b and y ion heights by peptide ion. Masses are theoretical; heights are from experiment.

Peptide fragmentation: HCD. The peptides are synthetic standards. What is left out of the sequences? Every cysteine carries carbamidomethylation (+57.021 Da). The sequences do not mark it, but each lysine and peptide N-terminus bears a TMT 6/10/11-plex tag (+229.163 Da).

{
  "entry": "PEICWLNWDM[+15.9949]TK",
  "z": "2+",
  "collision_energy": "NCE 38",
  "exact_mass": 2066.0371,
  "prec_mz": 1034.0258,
  "mz": [456.266,376.276,729.380,569.350,915.460,477.323,1028.544,1142.587,1443.693,624.359,1328.666,739.386,1039.508,925.465,327.223,1152.592],
  "I": [100,67,50,44,29,28,24,19,15,10,5,4,4,3,2,1],
  "ann": ["b2+","y1+","b4+","b3+","b5+","y2+","b6+","b7+","b9+","y3+","b8+","y4+","y6+","y5+","b1+","y7+"]
}

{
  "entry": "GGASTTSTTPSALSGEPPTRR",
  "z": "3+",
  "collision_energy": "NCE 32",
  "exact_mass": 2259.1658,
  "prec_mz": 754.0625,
  "mz": [313.690,993.505,634.341,175.119,1043.534,626.373,892.457,704.378,899.469,923.469,684.865,791.410,812.437,1267.675,1634.807,506.780,287.192,344.213,415.250,450.238,603.330],
  "I": [100,20,18,16,14,12,10,9,7,6,5,5,5,5,5,4,3,3,3,3,3],
  "ann": ["y5++","b9+","y12++","y1+","b20++","y5+","b8+","b6+","y8+","y18++","y13++","b7+","y7+","y12+","b16+","y9++","b1+","b2+","b3+","y8++","b5+"]
}

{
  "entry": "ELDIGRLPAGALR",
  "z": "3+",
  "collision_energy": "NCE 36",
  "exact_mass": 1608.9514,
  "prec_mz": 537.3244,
  "mz": [512.325,587.324,584.352,175.119,661.885,457.269,626.367,697.436,718.427,292.679,359.213,487.299,700.408,472.297,416.262,757.429,455.783,569.838,288.203,427.272],
  "I": [100,61,30,26,21,15,14,12,9,8,7,6,6,5,3,3,2,2,1,1],
  "ann": ["y10++","b3+","y6+","y1+","b11++","b6++","b10++","y7+","b12++","y6++","b1+","y5+","b4+","b2+","y4+","b5+","y9++","y11++","y2+","y8++"]
}

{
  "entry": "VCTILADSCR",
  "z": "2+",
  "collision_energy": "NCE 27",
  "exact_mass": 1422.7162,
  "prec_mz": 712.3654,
  "mz": [422.182,1002.549,329.239,175.119,1095.492,816.485,489.269,590.317,887.522,721.330,608.246,537.209,834.414,935.461,1089.581,335.150,1249.612],
  "I": [100,41,27,15,15,13,8,8,7,6,5,4,4,4,4,2,2],
  "ann": ["y3+","b7+","b1+","y1+","y9+","b5+","b2+","b3+","b6+","y6+","y5+","y4+","y7+","y8+","b8+","y2+","b9+"]
}

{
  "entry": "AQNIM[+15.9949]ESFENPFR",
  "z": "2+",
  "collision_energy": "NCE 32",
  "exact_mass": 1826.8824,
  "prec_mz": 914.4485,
  "mz": [533.283,301.207,543.309,656.393,175.119,419.240,429.266,896.426,1025.469],
  "I": [100,80,80,80,60,60,60,60,20],
  "ann": ["y4+","b1+","b3+","b4+","y1+","y3+","b2+","y7+","y8+"]
}